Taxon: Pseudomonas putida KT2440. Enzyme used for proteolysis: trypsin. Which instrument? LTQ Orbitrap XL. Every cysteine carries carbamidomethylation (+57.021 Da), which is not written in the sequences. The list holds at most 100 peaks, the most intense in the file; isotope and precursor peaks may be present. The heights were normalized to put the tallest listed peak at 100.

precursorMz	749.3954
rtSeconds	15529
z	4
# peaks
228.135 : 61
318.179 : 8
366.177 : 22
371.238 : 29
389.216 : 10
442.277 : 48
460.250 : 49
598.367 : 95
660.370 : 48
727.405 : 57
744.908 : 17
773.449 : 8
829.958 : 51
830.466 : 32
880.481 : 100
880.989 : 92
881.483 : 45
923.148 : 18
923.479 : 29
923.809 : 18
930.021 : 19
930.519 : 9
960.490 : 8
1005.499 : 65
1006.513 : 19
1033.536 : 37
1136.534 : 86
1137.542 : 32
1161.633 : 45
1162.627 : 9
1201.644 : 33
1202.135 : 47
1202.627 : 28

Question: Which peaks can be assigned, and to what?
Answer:
- b2, 228.135
- y3, 318.179
- internal VEH, 366.177
- y4, 389.216
- y5, 460.250
- y7, 660.370
- y14++, 744.908
- y8, 773.449
- y16++, 829.958
- y16++ iso1, 830.466
- y17++, 880.481
- y17++ iso1, 880.989
- y17++ iso2, 881.483
- y26+++, 923.148
- y26+++ iso1, 923.479
- y26+++ iso2, 923.809
- y18++, 930.021
- y18++ iso1, 930.519
- b9, 1005.499
- y10, 1033.536
- b10, 1136.534
- b10 iso1, 1137.542
- y11, 1161.633
- y11 iso1, 1162.627
- y23++, 1201.644
- y23++ iso1, 1202.135
- y23++ iso2, 1202.627

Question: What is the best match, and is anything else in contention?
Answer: VQVEHPVSEMVTGIDIVKEMLSIAAGNK (prob. 99%)